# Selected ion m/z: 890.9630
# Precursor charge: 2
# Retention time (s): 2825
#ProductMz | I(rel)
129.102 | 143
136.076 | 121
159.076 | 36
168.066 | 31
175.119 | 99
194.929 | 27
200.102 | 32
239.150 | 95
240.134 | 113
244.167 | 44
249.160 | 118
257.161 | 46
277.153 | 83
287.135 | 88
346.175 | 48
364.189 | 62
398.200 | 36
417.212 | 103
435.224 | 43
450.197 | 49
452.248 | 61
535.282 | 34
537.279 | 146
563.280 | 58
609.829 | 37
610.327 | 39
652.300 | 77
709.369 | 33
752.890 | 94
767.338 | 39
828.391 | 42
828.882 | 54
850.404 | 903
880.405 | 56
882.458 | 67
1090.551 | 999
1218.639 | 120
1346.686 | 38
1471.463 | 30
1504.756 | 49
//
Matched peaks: 175.119 [y1] | 537.279 [y4] | 652.300 [y5] | 767.338 [y6] | 880.405 [y7] | 1090.551 [y9] | 1218.639 [y10] | 609.829 [y10++] | 1346.686 [y11] | 709.369 [y12++] | 1504.756 [y13] | 752.890 [y13++] | 277.153 [b2] | 364.189 [b3] | 435.224 [b4] | 563.280 [b5] | 346.175 [b3-H2O] | 417.212 [b4-H2O] | 249.160 [a2] | 535.282 [a5] | 882.458 [precursor-NH3++] | 159.076 [int. SA] | 200.102 [int. AQ] | 257.161 [int. QK] | 287.135 [int. SAQ] | 136.076 [Y immonium] | 610.327 [y10++ M+1]
Best candidate: YLSAQKPLLDDSQFR
Confidence: 99%
Could also be: none found
Modified residues: none | Chemical formula: C80H125N21O25 | Monoisotopic mass: 1779.9155 Da | Bonds covered: 10 of 14 | Protein's organism: Bos taurus | Measured neutral mass: 1779.911 Da | Order not shown by the fragments: Y1-L2, P7-L8, S12-F14

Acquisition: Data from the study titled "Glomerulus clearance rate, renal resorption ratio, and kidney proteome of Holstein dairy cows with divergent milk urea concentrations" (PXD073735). Organism of origin: Bos taurus. Experimental condition: strain: German Holstein; material: kidney cortex and medulla; medium: total mixed ration, 15% crude protein. The digesting enzyme was trypsin. The experiment used Q Exactive HF as its mass spectrometer.